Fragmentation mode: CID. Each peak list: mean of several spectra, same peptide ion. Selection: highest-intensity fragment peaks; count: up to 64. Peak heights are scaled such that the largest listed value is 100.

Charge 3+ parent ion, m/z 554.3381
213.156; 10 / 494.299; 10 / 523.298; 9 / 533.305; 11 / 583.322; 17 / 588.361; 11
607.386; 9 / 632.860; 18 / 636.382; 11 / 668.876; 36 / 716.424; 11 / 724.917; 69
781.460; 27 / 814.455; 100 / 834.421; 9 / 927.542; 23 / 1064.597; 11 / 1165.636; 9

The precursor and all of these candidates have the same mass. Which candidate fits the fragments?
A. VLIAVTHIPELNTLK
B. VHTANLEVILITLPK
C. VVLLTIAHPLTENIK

The answer is VLIAVTHIPELNTLK, option A. Matched b and y ions per candidate: 10 for A, 1 for B and 2 for C.

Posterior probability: 99%
Explained peaks:
- 213.156: b2
- 583.322: y10++
- 588.361: y5
- 632.860: y11++
- 716.424: b7-H2O
- 724.917: y13++
- 781.460: y14++
- 814.455: y7
- 927.542: y8
- 1064.597: y9
- 1165.636: y10